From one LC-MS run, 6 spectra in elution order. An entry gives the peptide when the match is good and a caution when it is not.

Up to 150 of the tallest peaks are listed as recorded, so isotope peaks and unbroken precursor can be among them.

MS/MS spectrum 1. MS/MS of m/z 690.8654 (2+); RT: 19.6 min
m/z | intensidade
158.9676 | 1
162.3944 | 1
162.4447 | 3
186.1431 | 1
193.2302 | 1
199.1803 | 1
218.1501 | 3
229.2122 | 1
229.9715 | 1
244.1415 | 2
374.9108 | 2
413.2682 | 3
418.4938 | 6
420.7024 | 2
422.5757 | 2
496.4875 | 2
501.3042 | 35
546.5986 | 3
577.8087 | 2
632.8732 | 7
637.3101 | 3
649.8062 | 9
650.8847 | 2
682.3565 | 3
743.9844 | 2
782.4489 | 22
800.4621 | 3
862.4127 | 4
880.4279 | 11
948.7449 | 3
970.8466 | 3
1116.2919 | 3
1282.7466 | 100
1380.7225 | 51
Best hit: RSS(ph)IIKDPSVAK
Confidence: 0.80
Close rivals: RS(ph)SIIKDPSVAK (0.05)
Same sequence; the site is what is uncertain.
Ion assignments (first sequence):
y2: 218.1501
y5: 501.3042
b2: 244.1415
b5: 637.3101
b7: 880.4279
b7-98: 782.4489
b7-18: 862.4127
parent-17(2+): 682.3565
parent: 1380.7225

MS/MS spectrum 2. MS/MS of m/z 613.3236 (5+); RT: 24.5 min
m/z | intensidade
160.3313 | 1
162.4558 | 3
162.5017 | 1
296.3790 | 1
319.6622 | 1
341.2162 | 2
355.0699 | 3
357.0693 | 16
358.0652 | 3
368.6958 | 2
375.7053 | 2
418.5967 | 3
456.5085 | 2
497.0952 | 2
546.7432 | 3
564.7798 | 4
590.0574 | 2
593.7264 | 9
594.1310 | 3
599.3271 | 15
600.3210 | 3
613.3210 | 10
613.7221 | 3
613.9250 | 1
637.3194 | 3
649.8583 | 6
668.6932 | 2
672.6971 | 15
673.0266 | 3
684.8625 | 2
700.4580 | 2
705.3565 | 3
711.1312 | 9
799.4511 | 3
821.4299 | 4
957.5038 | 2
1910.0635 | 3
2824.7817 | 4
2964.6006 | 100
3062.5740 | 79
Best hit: RGHSAQIAKPIRPGQPPVAS(ph)PTHPNVNR
Confidence: 0.80
Close rivals: RGHSAQIAKPIRPGQPPVASPT(ph)HPNVNR (0.10)
Same sequence; the site is what is uncertain.
Ion assignments (first sequence):
y5: 599.3271
y6(2+): 368.6958
y19(3+): 705.3565
b6: 637.3194
b7(2+): 375.7053
b8: 821.4299
b15(2+): 799.4511
parent-98(5+): 593.7264
parent(5+): 613.3210
parent: 3062.5740

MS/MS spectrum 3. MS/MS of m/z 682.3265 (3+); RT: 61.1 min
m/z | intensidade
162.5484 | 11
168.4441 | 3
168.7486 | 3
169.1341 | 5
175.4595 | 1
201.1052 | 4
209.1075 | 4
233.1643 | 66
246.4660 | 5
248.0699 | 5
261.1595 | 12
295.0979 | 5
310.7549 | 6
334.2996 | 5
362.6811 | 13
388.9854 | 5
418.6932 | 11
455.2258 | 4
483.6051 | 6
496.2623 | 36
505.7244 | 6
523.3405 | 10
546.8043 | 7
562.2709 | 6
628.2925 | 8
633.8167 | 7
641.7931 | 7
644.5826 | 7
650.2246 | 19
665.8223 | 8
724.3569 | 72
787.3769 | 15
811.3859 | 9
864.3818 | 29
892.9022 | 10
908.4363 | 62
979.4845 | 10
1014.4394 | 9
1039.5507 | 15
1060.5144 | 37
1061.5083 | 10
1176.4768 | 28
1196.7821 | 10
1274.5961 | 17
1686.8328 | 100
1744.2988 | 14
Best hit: FILGKNPS(ph)EAPSPMPSHR
Confidence: 0.90
PTMs: phosphorylation on S8
Ion assignments:
y4: 496.2623
y6: 724.3569
y6(2+): 362.6811
y7: 811.3859
y8: 908.4363
y9: 979.4845
y16(2+): 892.9022
b2: 261.1595
y12-98: 1274.5961
y15-98(2+): 787.3769
y16-98: 1686.8328
b10-98: 1039.5507
a2: 233.1643

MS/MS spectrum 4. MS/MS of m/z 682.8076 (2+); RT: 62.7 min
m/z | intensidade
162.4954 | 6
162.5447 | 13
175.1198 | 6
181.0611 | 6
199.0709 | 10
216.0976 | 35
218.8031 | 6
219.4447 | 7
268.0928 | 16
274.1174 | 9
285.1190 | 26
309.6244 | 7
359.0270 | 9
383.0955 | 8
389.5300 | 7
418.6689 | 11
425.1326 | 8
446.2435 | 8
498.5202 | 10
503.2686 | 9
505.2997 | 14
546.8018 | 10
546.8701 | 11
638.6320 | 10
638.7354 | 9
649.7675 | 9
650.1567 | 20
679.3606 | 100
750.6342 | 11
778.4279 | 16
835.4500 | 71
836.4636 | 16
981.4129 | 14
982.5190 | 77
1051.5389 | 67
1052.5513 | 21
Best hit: SQS(ph)FGVSSASSIK
Confidence: 0.99
PTMs: phosphorylation on S3
Ion assignments:
y5: 505.2997
y7: 679.3606
y8: 778.4279
y9: 835.4500
y10: 982.5190
b2: 216.0976
b3: 383.0955
y11-98: 1051.5389
b2-17: 199.0709
b3-98: 285.1190
y11-98 iso1: 1052.5513

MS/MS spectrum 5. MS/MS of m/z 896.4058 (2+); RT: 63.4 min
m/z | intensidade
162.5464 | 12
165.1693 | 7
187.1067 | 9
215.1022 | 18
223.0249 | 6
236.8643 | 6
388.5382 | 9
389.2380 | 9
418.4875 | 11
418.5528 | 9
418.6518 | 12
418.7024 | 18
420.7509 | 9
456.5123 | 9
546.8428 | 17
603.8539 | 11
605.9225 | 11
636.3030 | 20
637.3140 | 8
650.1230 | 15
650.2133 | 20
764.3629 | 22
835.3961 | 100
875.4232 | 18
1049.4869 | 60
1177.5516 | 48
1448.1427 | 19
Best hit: VDVDDAQDVAQSC(cam)EIK
Confidence: 0.90
PTMs: carbamidomethylation on C13
Ion assignments:
y3: 389.2380
y5: 636.3030
y6: 764.3629
y7: 835.3961
y9: 1049.4869
y10: 1177.5516
b2: 215.1022
a2: 187.1067

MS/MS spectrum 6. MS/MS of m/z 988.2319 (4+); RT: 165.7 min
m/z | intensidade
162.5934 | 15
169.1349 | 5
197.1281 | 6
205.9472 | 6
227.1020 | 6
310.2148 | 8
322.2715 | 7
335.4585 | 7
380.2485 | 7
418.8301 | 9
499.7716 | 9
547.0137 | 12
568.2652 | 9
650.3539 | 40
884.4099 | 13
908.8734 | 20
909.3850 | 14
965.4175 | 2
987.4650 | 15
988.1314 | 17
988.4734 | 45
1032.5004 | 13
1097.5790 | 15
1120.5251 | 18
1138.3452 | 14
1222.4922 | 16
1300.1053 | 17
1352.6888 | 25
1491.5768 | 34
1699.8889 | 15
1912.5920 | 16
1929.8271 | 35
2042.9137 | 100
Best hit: RRQS(ph)FSFEDEEPLDLLPVLMDPSALLEDTHIEK
Confidence: 0.30
Close rivals: RRQSFS(ph)FEDEEPLDLLPVLMDPSALLEDTHIEK (0.30); something unlisted (0.40)
Same sequence; the site is what is uncertain.
Ion assignments (first sequence):
y9: 1097.5790
y12: 1352.6888
b11: 1491.5768
b14(2+): 908.8734
b15: 1929.8271
b15(2+): 965.4175
b16: 2042.9137
b9-98(2+): 568.2652
internal PV: 197.1281
internal EP: 227.1020

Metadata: Sample source (organism): Carassius carassius. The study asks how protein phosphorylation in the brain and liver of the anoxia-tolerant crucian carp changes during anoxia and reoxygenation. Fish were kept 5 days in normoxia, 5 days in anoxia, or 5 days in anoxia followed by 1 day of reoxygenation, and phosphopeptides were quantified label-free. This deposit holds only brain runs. The sample: material: brain; extract: phosphopeptides (TiO2 enrichment). Digestion enzyme: trypsin. Which instrument? Q Exactive.